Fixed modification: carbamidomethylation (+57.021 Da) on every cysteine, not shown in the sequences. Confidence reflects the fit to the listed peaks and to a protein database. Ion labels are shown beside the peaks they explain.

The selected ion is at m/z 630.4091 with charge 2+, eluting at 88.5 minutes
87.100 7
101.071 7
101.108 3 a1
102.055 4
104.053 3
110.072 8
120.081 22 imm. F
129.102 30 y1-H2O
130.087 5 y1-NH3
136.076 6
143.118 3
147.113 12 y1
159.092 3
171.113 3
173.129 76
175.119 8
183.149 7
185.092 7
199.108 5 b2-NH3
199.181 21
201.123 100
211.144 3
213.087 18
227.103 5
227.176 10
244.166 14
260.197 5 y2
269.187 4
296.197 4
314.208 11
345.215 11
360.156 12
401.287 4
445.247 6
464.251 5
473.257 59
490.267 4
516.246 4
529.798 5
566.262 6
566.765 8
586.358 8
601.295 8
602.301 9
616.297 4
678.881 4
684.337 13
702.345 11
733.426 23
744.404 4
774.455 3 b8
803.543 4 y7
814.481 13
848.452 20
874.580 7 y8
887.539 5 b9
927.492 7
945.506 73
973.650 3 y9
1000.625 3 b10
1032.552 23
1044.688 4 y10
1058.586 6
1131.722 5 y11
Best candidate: KSAVAGFLLLLK, 0.90
Modifications: none
Chemical formula: C61H106N14O14
Monoisotopic mass: 1258.8013 Da
Precursor error: +1.9 ppm
Matched intensity: 15%
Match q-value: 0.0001
Species: Homo sapiens
Observed mass: 1258.804 Da
Residues whose order the peaks leave open: G6-L8

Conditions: The sample was prepared from Homo sapiens. Conditions of this sample: material: cells; extract: anti-Flag immunoprecipitation. Proteins were digested with trypsin. Recorded with HCD fragmentation (instrument: Q Exactive HF).